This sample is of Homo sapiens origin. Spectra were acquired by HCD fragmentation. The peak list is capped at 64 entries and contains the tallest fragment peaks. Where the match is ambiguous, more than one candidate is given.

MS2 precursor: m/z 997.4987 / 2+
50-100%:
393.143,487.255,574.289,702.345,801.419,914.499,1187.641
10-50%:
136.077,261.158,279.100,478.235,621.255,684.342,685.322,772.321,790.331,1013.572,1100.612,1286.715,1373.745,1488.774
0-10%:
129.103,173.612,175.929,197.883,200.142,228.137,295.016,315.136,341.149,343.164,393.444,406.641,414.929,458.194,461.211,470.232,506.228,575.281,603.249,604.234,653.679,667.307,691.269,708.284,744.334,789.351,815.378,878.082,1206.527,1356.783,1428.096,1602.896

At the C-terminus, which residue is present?
Lysine (K)

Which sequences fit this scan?
YDNLDSVSSVLVQSPENK
Posterior probability: 0.99

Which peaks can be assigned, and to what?
129.10 -> y1-H2O; 136.08 -> imm Y; 200.14 -> int(NL-CO); 228.14 -> int(NL); 261.16 -> y2; 279.10 -> b2; 341.15 -> int(PEN); 343.16 -> int(DNL); 393.14 -> b3; 458.19 -> int(DNLD); 470.23 -> y4-NH3; 478.24 -> a4; 487.26 -> y4; 506.23 -> b4; 574.29 -> y5; 603.25 -> b5-H2O; 604.23 -> b5-NH3; 621.26 -> b5; 684.34 -> y6-H2O; 685.32 -> y6-NH3; 691.27 -> b6-NH3; 702.35 -> y6; 708.28 -> b6; 789.35 -> b7-H2O; 790.33 -> b7-NH3; 801.42 -> y7; 914.50 -> y8; 1013.57 -> y9; 1100.61 -> y10; 1187.64 -> y11; 1286.72 -> y12; 1373.75 -> y13; 1488.77 -> y14